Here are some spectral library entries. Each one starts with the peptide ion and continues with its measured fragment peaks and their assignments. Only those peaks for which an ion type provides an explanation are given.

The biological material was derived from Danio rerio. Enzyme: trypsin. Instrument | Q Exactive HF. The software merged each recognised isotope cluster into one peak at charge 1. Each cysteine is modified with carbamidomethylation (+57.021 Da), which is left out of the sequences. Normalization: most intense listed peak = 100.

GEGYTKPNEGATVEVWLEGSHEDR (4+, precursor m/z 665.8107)
187.072; 38 "b2"
201.124; 20 "internal-TV"
212.104; 6 "internal-PN"
215.140; 7 "internal-LE-CO"
229.119; 15 "internal-VE"
230.150; 16 "internal-TK"
243.134; 8 "internal-LE"
244.093; 11 "b3"
290.148; 7 "y2"
330.167; 6 "internal-TVE"
341.145; 5 "internal-PNE"
419.188; 5 "y3"
643.282; 10 "y5"
644.299; 21 "b13-NH3 2+"
700.301; 60 "y6"
718.343; 5 "y19 3+"
811.336; 10 "y7-H2O"
829.344; 79 "y7"
942.429; 87 "y8"
1111.487; 15 "y9-NH3"
1128.508; 100 "y9"
1227.578; 41 "y10"
1338.617; 10 "y11-H2O"
1356.614; 22 "y11"
1455.690; 9 "y12"
2024.932; 38 "y18"
Estimated confidence: 99%